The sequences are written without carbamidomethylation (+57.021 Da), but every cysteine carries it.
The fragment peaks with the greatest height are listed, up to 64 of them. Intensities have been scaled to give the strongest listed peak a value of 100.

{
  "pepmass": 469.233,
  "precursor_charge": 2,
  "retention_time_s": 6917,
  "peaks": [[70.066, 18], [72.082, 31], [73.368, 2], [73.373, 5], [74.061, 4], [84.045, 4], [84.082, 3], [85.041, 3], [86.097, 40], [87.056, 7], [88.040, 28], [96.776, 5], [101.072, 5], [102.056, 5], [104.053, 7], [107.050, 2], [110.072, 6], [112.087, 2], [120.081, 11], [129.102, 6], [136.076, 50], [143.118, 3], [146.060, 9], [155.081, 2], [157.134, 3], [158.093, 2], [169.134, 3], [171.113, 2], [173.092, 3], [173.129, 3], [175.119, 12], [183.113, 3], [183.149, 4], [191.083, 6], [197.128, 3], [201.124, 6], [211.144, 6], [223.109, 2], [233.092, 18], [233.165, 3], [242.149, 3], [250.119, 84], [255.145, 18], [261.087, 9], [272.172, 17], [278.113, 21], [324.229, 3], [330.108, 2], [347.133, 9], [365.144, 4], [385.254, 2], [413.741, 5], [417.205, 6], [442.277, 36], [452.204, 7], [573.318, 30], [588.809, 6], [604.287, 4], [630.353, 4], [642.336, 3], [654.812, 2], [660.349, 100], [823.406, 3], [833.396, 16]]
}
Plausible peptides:
- NYSMGLPR 0.99
Calculated monoisotopic mass: 936.4487 Da
Matched intensity: 67%
Backbone bonds with an ion: 7 of 7
Precursor neutral mass: 936.451 Da
Termini: one end was not made by the enzyme
Peak annotations: imm P 70.066, imm L/I 86.097, a1+ 87.056, imm M 104.053, imm R-NH3 112.087, imm Y 136.076, internal GL-CO 143.118, y1-NH3+ 158.093, internal GL 171.113, y1+ 175.119, internal LP-CO 183.149, internal LP 211.144, a2+ 250.119, y2-NH3+ 255.145, b2-NH3+ 261.087, y2+ 272.172, b2+ 278.113, b3-H2O+ 347.133, b3+ 365.144, y3+ 385.254, y4+ 442.277, y5+ 573.318, y6-H2O+ 642.336, y6+ 660.349, y7+ 823.406

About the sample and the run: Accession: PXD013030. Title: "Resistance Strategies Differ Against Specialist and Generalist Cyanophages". Conditions of this sample: organism: Synechococcus; treatment: cyanophage infection. The protease used was trypsin. Acquisition details: instrument Q Exactive, fragmentation HCD.